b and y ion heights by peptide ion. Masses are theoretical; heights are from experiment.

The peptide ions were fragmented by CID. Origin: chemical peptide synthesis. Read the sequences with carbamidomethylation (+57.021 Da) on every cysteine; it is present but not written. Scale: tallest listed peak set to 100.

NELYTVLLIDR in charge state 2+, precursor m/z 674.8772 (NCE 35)
244.09 17 b2
290.15 18 y2
357.18 55 b3
403.23 45 y3
516.31 50 y4
520.24 29 b4
553.33 1 y9(2+)
621.29 11 b5
629.40 60 y5
720.36 17 b6
728.47 22 y6
829.51 71 y7
833.44 21 b7
946.52 24 b8
992.58 100 y8
1059.61 22 b9
1105.66 53 y9
1174.64 3 b10

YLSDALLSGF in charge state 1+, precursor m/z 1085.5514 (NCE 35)
364.19 3 b3
423.22 3 y4
479.21 11 b4
536.31 11 y5
550.25 15 b5
607.34 5 y6
663.33 80 b6
722.37 4 y7
776.42 100 b7
809.40 13 y8
863.45 68 b8
920.47 65 b9
922.49 2 y9

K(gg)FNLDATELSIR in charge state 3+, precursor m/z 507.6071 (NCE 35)
175.12 7 y1
244.66 2 y4(2+)
252.63 1 b3(2+)
288.20 16 y2
309.18 6 y5(2+)
359.71 14 y6(2+)
366.69 7 b5(2+)
375.24 56 y3
390.21 6 b2
395.23 8 y7(2+)
402.21 15 b6(2+)
452.73 39 b7(2+)
488.32 100 y4
517.25 26 b8(2+)
566.30 6 y10(2+)
573.79 57 b9(2+)
617.34 62 b4
639.84 6 y11(2+)
673.85 13 b11(2+)
718.41 8 y6
732.37 9 b5
789.45 5 y7
803.40 12 b6
904.45 6 b7
1033.49 3 b8

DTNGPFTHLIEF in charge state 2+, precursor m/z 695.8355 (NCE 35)
295.13 13 y2
388.15 3 b4
408.21 2 y3
492.23 2 b9(2+)
502.27 1 y8(2+)
521.30 1 y4
530.78 4 y9(2+)
548.77 9 b10(2+)
587.80 6 y10(2+)
613.30 100 b11(2+)
632.27 3 b6
638.32 4 y11(2+)
658.36 5 y5
759.40 3 y6
870.37 3 b8
983.46 8 b9
1003.52 5 y8
1060.55 5 y9
1096.54 84 b10
1174.59 2 y10
1225.58 13 b11

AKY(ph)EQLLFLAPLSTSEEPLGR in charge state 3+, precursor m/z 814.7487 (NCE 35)
394.20 1 y7(2+)
407.18 1 b6(2+)
442.28 39 y4
443.17 9 b3
463.72 2 b7(2+)
488.24 2 y9(2+)
537.26 15 b8(2+)
544.78 3 y10(2+)
571.32 24 y5
572.21 34 b4
593.80 90 b9(2+)
629.32 74 b10(2+)
677.84 6 b11(2+)
685.37 11 y13(2+)
700.27 34 b5
734.39 21 b12(2+)
758.90 28 y14(2+)
777.90 9 b13(2+)
787.39 40 y7
828.43 4 b14(2+)
871.99 6 y16(2+)
888.44 29 y8
926.44 28 b7
936.02 2 y17(2+)
936.46 10 b16(2+)
975.47 36 y9
1000.98 44 b17(2+)
1049.51 2 b18(2+)
1073.51 18 b8
1088.56 8 y10
1106.05 5 b19(2+)
1134.56 5 b20(2+)
1185.61 100 y11
1186.59 72 b9
1256.65 15 y12
1257.63 59 b10
1369.73 3 y13
1467.76 1 b12

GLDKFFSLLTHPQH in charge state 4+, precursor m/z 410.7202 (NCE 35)
171.11 4 b2
282.49 2 y7(3+)
310.15 1 y5(2+)
311.50 3 y8(3+)
354.69 3 b6(2+)
360.53 2 y9(3+)
366.69 8 y6(2+)
398.21 1 b7(2+)
423.24 7 y7(2+)
452.25 2 y11(3+)
466.75 17 y8(2+)
490.59 100 y12(3+)
540.29 1 y9(2+)

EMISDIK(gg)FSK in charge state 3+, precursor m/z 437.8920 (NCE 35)
234.14 4 y2
261.09 1 b2
312.18 20 y4(2+)
368.72 9 y5(2+)
381.21 16 y3
426.23 21 y6(2+)
461.21 2 b4
469.75 100 y7(2+)
526.29 19 y8(2+)
539.77 1 b8(2+)
576.23 1 b5
623.35 1 y4

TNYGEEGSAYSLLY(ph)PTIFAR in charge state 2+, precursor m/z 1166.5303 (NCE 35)
393.22 8 y3
565.23 1 b5
607.36 1 y5
694.27 2 b6
704.41 100 y6
838.32 2 b8
909.36 3 b9
947.44 65 y7
977.45 4 y17(2+)
1058.98 10 y18(2+)
1060.52 26 y8
1072.42 9 b10
1116.01 3 y19(2+)
1173.61 8 y9
1260.64 31 y10
1272.54 6 b12
1385.62 17 b13
1423.70 18 y11
1494.74 10 y12
1581.77 4 y13
1628.65 33 b14
1638.79 8 y14
1767.84 3 y15
1939.84 6 b17
1953.90 1 y17

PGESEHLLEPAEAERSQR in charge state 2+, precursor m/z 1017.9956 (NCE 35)
303.18 1 y2
371.16 1 b4
390.21 10 y3
500.20 4 b5
522.27 4 y9(2+)
546.31 12 y4
580.78 5 b11(2+)
637.26 16 b6
643.33 2 y11(2+)
675.35 1 y5
699.87 5 y12(2+)
746.39 25 y6
750.34 29 b7
768.40 89 y13(2+)
823.39 6 b15(2+)
832.92 9 y14(2+)
863.43 27 b8
875.43 3 y7
876.44 100 y15(2+)
930.94 8 b17(2+)
940.96 12 y16(2+)
946.47 4 y8
969.47 14 y17(2+)
992.47 86 b9
1043.52 84 y9
1089.52 2 b10
1160.56 4 b11
1172.57 9 y10
1285.65 10 y11
1289.60 20 b12
1360.64 1 b13
1398.73 4 y12
1489.68 13 b14
1535.79 2 y13
1645.78 4 b15
1664.84 2 y14
1732.81 1 b16
1860.87 9 b17

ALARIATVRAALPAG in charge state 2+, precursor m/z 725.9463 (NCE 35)
244.13 41 y3
256.17 5 b3
357.21 9 y4
398.76 6 b8(2+)
412.27 38 b4
428.25 3 y5
463.77 3 y10(2+)
476.81 44 b9(2+)
499.29 6 y6
512.32 14 b10(2+)
520.32 2 y11(2+)
525.35 15 b5
547.84 61 b11(2+)
596.39 30 b6
598.37 18 y12(2+)
604.39 79 b12(2+)
633.89 27 y13(2+)
652.91 26 b13(2+)
655.39 30 y7
688.43 30 b14(2+)
690.43 15 y14(2+)
697.44 52 b7
754.46 15 y8
796.50 26 b8
855.50 35 y9
926.54 83 y10
952.61 5 b9
1023.64 3 b10
1039.63 100 y11
1094.68 5 b11
1207.76 3 b12

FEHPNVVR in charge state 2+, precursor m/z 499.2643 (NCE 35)
175.12 2 y1
274.19 2 y2
277.12 4 b2
292.68 5 y5(2+)
361.21 100 y6(2+)
373.26 1 y3
414.18 39 b3
425.73 4 y7(2+)
487.30 4 y4
584.35 91 y5
721.41 16 y6
724.34 2 b6
823.41 3 b7

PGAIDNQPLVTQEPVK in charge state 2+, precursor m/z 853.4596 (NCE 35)
339.20 5 b4
343.23 8 y3
454.23 27 b5
472.28 3 y4
568.27 4 b6
600.34 4 y5
684.36 1 y12(2+)
696.33 18 b7
701.38 41 y6
740.90 2 y13(2+)
776.42 1 y14(2+)
793.38 1 b8
800.45 11 y7
906.47 5 b9
913.54 2 y8
1005.54 17 b10
1010.59 100 y9
1106.58 4 b11
1138.65 10 y10
1234.64 4 b12
1252.69 37 y11
1363.69 9 b13
1367.72 21 y12
1480.80 2 y13
1559.81 3 b15

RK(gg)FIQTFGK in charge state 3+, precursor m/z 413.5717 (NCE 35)
200.13 2 b2(2+)
204.13 5 y2
226.63 7 y4(2+)
273.66 13 b3(2+)
290.66 11 y5(2+)
330.20 100 b4(2+)
347.20 10 y6(2+)
351.20 14 y3
394.23 55 b5(2+)
399.25 12 b2
444.76 11 b6(2+)
452.25 69 y4
518.29 6 b7(2+)
541.80 2 y8(2+)
546.31 20 b3
546.80 10 b8(2+)
580.31 79 y5
659.40 13 b4
693.39 4 y6
787.46 1 b5